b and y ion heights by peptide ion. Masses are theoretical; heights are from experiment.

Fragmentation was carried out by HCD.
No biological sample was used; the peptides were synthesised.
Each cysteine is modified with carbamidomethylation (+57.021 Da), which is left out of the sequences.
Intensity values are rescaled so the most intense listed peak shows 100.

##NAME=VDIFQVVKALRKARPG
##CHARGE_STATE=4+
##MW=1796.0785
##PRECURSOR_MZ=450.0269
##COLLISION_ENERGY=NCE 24
215.1026,10 b_2+
434.7774,1 y_8++
441.6175,3 y_12+++
490.6403,28 y_13+++
498.8249,2 y_9++
528.3253,61 y_5+
548.3591,5 y_10++
566.6773,100 y_15+++
597.8933,8 y_11++
661.9226,10 y_12++
735.4568,7 y_13++

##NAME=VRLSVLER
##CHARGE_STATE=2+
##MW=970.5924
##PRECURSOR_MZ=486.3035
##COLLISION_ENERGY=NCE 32
175.1190,100 y_1+
256.1768,13 b_2+
304.1616,4 y_2+
369.2609,2 b_3+
417.2456,7 y_3+
436.7693,9 y_7++
456.2929,5 b_4+
516.3140,6 y_4+
555.3613,23 b_5+
603.3461,29 y_5+
668.4454,28 b_6+
716.4301,62 y_6+
797.4880,65 b_7+

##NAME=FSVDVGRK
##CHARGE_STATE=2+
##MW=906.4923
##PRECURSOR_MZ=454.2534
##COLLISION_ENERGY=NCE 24
147.1128,5 y_1+
230.1555,2 y_4++
235.1077,58 b_2+
287.6690,3 y_5++
334.1761,1 b_3+
337.2032,62 y_6++
360.2354,28 y_3+
380.7192,67 y_7++
449.2031,22 b_4+
459.3038,49 y_4+
548.2715,2 b_5+
574.3307,100 y_5+
673.3992,90 y_6+
760.4312,54 y_7+

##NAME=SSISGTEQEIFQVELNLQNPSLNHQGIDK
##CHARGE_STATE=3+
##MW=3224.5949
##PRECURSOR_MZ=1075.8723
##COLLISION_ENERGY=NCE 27
175.0713,17 b_2+
288.1554,17 b_3+
375.1874,20 b_4+
432.2453,16 y_4+
554.7909,28 y_10++
611.8124,13 y_11++
675.8417,13 y_12++
697.3628,12 y_6+
732.3837,14 y_13++
789.4052,12 y_14++
811.4057,22 y_7+
845.9472,24 y_15++
910.4685,33 y_16++
919.4003,10 b_9+
960.0027,34 y_17++
1024.0320,30 y_18++
1032.4844,12 b_10+
1097.5662,100 y_19++
1108.5746,73 y_10+
1154.1083,45 y_20++
1218.6295,37 y_21++
1222.6174,47 y_11+
1282.6588,43 y_22++
1333.6565,13 b_24++
1347.1801,48 y_23++
1350.6760,8 y_12+
1397.6858,17 b_25++
1426.2147,61 y_25++
1463.7601,17 y_13+
1469.7307,89 y_26++
1577.8031,13 y_14+
1690.8871,7 y_15+
1819.9297,16 y_16+

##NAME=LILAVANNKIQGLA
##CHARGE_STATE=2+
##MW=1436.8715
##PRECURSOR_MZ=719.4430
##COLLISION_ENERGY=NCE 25
203.1390,16 y_2+
227.1754,100 b_2+
260.1605,21 y_3+
340.2595,70 b_3+
388.2191,29 y_4+
411.2966,80 b_4+
469.2951,4 b_9++
501.3031,4 y_5+
510.3650,51 b_5+
514.2984,6 y_10++
525.8372,3 b_10++
549.8170,2 y_11++
581.4021,19 b_6+
589.8664,13 b_11++
606.3589,21 y_12++
618.3771,51 b_12++
629.3981,9 y_6+
674.9192,14 b_13++
695.4450,5 b_7+
743.4410,14 y_7+
809.4880,5 b_8+
857.4839,43 y_8+
928.5211,99 y_9+
937.5829,10 b_9+
1027.5895,52 y_10+
1050.6670,39 b_10+
1098.6266,40 y_11+
1178.7256,27 b_11+
1211.7107,30 y_12+
1235.7471,21 b_12+

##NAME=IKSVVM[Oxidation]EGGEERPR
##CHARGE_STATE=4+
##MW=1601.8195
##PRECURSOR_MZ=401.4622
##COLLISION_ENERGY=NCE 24
175.1190,2 y_1+
214.6400,2 y_3++
242.1863,5 b_2+
264.1812,2 b_5++
272.1717,5 y_2+
279.1613,18 y_4++
329.2183,2 b_3+
337.6989,4 b_6++
359.4978,9 y_9+++
372.1934,9 y_6++
392.5206,9 y_10+++
400.7041,62 y_7++
428.2867,7 b_4+
465.2254,100 y_8++
497.2524,61 y_13+++
527.3552,10 b_5+
538.7431,65 y_9++
557.3154,2 y_4+
588.2843,13 b_11++
637.8115,3 y_11++
674.3906,1 b_6+
681.3275,11 y_12++